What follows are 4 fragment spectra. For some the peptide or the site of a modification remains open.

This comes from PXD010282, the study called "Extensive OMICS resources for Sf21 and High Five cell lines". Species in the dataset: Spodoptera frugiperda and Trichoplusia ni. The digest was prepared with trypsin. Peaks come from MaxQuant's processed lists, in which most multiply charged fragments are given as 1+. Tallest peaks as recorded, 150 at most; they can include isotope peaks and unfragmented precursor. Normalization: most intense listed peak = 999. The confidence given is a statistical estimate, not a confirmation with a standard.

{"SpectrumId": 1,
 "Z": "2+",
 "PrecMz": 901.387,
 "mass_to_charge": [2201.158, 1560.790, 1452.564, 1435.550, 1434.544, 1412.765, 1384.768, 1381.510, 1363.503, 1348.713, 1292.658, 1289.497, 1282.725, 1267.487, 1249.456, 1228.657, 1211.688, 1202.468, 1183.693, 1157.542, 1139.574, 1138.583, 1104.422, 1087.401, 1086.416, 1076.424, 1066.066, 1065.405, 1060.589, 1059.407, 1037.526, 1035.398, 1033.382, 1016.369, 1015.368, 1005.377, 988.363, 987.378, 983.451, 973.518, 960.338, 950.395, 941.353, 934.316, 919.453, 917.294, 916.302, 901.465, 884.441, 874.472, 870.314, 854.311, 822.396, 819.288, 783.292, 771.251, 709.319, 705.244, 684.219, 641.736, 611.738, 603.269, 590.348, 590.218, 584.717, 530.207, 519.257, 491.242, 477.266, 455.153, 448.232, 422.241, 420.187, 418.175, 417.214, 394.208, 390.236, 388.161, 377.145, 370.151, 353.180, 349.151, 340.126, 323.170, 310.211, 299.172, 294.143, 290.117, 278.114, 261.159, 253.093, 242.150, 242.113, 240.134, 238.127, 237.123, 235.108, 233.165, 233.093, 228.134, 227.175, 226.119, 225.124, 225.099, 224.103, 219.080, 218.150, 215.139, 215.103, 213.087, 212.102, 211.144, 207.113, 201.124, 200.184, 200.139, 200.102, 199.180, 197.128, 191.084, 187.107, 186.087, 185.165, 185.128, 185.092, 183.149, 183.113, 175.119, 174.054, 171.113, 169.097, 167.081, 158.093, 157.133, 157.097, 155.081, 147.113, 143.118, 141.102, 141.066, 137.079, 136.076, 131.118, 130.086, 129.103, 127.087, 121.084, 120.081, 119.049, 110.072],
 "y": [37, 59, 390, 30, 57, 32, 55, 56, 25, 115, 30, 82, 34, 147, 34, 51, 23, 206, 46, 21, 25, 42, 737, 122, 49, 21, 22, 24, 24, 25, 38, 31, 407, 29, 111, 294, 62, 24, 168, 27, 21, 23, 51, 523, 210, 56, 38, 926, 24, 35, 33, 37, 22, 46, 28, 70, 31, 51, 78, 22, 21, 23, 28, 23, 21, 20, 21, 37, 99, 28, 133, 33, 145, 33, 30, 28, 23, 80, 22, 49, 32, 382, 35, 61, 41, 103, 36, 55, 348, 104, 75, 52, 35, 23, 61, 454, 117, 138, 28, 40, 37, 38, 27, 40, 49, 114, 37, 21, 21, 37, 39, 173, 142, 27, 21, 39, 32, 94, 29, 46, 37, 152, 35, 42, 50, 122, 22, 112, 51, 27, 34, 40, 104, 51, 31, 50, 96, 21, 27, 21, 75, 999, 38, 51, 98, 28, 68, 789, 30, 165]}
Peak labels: [(237.12, "y2 +FA"), (388.16, "b3 +YSH"), (590.22, "b5 +DS"), (705.24, "b6 +D"), (819.29, "b7 +N"), (934.32, "b8 +D"), (1033.38, "b9 +V"), (1104.42, "b10 +A"), (1267.49, "b11 +Y"), (1452.56, "b13 +NA"), (233.09, "b2-H2O"), (370.15, "b3-H2O"), (916.30, "b8-H2O"), (917.29, "b8-NH3"), (1015.37, "b9-H2O"), (1086.42, "b10-H2O"), (1087.40, "b10-NH3"), (1434.54, "b13-H2O"), (1076.42, "a10"), (143.12, "int VA-CO"), (157.13, "int AI-CO"), (158.09, "int NA-CO"), (171.11, "int VA"), (185.13, "int AI"), (186.09, "int NA"), (187.11, "int DV-CO"), (207.11, "int AY-CO"), (215.10, "int DV"), (225.10, "int SH"), (233.17, "int IF-CO"), (235.11, "int AY"), (253.09, "int HD"), (261.16, "int IF"), (278.11, "int YN"), (299.17, "int NAI"), (340.13, "int SHD"), (349.15, "int AYN"), (420.19, "int AYNA"), (455.15, "int HDSD"), (110.07, "immonium H"), (120.08, "immonium F"), (136.08, "immonium Y"), (121.08, "immonium F isotope"), (137.08, "immonium Y isotope"), (238.13, "y2 isotope"), (1016.37, "b9-H2O isotope"), (1435.55, "b13-H2O isotope")]
Top hit: YSHDSDNDVAYNAIFA - 0.99
Termini: one end was not made by the enzyme

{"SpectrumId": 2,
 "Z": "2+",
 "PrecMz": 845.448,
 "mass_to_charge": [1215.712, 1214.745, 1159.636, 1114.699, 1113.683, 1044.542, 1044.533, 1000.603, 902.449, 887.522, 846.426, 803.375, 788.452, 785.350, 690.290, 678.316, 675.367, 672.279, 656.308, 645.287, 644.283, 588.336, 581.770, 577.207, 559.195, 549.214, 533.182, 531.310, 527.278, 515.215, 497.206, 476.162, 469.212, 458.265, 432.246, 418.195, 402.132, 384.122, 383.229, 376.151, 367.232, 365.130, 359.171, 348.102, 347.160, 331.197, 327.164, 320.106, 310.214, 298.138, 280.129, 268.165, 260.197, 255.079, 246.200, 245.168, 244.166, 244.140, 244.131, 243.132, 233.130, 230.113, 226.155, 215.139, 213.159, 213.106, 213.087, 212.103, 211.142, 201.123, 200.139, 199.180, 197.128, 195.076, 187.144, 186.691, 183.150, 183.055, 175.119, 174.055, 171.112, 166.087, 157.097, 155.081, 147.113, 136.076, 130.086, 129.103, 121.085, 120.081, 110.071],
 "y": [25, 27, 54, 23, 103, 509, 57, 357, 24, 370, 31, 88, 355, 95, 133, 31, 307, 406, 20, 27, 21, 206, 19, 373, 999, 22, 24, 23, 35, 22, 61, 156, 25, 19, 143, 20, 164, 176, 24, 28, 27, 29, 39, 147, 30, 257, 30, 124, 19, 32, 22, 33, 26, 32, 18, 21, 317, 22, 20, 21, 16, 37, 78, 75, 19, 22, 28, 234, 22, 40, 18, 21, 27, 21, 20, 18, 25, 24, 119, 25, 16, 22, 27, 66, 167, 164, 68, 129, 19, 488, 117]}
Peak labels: [(147.11, "y1 +K"), (244.17, "y2 +P"), (331.20, "y3 +S"), (432.25, "y4 +T"), (531.31, "y5 +V"), (588.34, "y6 +G"), (675.37, "y7 +S"), (788.45, "y8 +L"), (887.52, "y9 +V"), (1000.60, "y10 +L"), (1113.68, "y11 +L"), (1214.75, "y12 +T"), (348.10, "b3 +C[+39.9949]GF"), (476.16, "b4 +Q"), (577.21, "b5 +T"), (690.29, "b6 +L"), (803.38, "b7 +L"), (902.45, "b8 +V"), (129.10, "y1-H2O"), (130.09, "y1-NH3"), (226.16, "y2-H2O"), (559.20, "b5-H2O"), (672.28, "b6-H2O"), (320.11, "a3"), (549.21, "a5"), (157.10, "int GV"), (187.14, "int TL-CO"), (197.13, "int TL-H2O"), (201.12, "int LS"), (212.10, "int QT-H2O"), (213.16, "int LV"), (215.14, "int TL"), (230.11, "int QT"), (244.13, "int SGV"), (120.08, "immonium F"), (121.09, "immonium F isotope"), (213.11, "int QT-H2O isotope"), (245.17, "y2 isotope")]
Top hit: C[+39.9949]GFQTLLVLSGVTSPK - 0.70; or none of these - 0.30

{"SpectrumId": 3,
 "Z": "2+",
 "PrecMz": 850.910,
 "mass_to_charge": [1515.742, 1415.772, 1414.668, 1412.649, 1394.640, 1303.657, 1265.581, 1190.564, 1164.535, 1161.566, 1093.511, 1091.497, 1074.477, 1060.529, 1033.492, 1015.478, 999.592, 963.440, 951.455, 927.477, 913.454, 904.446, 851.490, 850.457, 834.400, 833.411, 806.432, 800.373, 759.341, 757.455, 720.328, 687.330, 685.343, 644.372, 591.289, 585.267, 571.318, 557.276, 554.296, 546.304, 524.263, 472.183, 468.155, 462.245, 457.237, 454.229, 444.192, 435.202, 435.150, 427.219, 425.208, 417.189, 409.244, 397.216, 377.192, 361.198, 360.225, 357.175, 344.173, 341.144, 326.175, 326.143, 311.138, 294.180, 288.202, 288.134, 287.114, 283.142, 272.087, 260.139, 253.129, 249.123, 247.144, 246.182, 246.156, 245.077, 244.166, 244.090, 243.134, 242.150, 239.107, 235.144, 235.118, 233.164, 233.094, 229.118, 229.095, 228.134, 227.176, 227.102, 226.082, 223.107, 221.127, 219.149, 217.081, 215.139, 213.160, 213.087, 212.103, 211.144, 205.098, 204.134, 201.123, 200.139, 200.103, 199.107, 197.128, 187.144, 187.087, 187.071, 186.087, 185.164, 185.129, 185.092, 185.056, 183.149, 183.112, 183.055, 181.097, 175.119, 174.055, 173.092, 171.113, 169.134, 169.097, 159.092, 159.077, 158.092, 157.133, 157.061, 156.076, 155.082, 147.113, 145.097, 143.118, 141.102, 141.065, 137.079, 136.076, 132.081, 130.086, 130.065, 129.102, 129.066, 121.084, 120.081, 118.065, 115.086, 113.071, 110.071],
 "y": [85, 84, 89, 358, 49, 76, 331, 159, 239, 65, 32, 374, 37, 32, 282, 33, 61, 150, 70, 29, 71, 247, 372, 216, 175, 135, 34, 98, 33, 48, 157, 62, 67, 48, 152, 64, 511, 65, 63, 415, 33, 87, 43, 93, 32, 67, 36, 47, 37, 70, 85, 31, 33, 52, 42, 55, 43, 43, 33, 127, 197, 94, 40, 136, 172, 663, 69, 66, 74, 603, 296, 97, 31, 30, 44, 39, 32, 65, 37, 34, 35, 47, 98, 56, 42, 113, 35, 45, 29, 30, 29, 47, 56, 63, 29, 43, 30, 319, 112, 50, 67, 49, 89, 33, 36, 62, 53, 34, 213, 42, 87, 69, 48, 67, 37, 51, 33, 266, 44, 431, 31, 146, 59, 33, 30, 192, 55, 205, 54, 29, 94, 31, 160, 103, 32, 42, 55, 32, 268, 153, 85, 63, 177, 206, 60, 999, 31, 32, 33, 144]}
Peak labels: [(175.12, "y1 +R"), (246.16, "y2 +A"), (377.19, "y3 +M"), (524.26, "y4 +F"), (687.33, "y5 +Y"), (834.40, "y6 +F"), (963.44, "y7 +E"), (1091.50, "y8 +Q"), (1190.56, "y9 +V"), (1303.66, "y10 +L"), (1515.74, "y12 +PD"), (186.09, "b2 +NA"), (283.14, "b3 +P"), (1074.48, "y8-NH3"), (158.09, "a2"), (357.18, "int VQE"), (120.08, "immonium F"), (136.08, "immonium Y"), (121.08, "immonium F isotope"), (137.08, "immonium Y isotope")]
Top hit: NAPDLVQEFYFMAR - 0.99
Termini: one end was not made by the enzyme

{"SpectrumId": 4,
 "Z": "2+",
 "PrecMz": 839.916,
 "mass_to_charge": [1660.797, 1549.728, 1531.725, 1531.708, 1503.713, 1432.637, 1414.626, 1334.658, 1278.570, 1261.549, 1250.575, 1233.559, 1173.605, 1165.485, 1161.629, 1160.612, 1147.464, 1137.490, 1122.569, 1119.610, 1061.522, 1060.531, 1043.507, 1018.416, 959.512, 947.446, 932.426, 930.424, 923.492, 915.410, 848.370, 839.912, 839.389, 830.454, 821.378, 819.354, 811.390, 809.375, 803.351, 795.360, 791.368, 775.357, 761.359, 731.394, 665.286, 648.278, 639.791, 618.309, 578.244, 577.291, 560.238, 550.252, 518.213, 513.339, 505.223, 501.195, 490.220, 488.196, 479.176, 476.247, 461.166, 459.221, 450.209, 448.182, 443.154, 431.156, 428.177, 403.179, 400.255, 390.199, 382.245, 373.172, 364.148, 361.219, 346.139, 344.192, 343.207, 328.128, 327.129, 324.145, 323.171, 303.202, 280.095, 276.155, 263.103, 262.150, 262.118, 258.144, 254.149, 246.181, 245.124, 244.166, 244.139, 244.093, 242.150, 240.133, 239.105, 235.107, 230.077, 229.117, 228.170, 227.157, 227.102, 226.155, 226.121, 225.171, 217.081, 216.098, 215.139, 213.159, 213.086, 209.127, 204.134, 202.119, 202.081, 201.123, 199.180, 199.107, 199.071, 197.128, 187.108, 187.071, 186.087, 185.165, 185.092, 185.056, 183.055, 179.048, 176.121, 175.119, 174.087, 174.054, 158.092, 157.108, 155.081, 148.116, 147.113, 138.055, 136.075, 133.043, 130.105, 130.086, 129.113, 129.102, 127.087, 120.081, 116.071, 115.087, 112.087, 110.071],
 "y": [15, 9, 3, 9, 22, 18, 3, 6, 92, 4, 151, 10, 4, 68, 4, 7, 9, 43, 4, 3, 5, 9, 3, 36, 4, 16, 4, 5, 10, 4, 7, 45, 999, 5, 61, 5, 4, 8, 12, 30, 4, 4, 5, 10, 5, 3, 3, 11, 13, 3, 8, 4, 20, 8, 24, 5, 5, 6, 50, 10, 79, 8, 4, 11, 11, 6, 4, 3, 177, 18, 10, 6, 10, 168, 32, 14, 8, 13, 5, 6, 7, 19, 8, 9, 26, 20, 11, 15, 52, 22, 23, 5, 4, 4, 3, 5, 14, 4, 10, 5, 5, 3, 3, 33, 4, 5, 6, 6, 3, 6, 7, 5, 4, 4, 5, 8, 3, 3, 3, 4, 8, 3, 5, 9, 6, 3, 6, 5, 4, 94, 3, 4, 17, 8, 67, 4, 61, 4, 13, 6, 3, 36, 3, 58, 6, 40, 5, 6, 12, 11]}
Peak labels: [(147.11, "y1 +K"), (246.18, "y2 +V"), (303.20, "y3 +G"), (400.26, "y4 +P"), (513.34, "y5 +L"), (1160.61, "y12"), (202.08, "b2 +NS"), (518.21, "b4 +C[+57.0215]R"), (1018.42, "b10"), (1165.49, "b11 +F"), (1278.57, "b12 +L"), (639.79, "b12++"), (1432.64, "b14 +PG"), (1531.71, "b15 +V"), (129.10, "y1-H2O"), (130.09, "y1-NH3"), (228.17, "y2-H2O"), (382.25, "y4-H2O"), (185.06, "b2-NH3"), (1261.55, "b12-NH3"), (1414.63, "b14-H2O"), (174.09, "a2"), (490.22, "a4"), (1137.49, "a11"), (1250.58, "a12"), (1503.71, "a15"), (216.10, "int TGG"), (254.15, "int PGV"), (262.12, "int GGF"), (112.09, "immonium R-NH3"), (120.08, "immonium F"), (129.11, "immonium R"), (133.04, "immonium C(cam)"), (130.11, "y1-H2O isotope"), (148.12, "y1 isotope")]
Top hit: NSC[+57.0215]RPGMTGGFLPGVK selected as M+1 - 0.99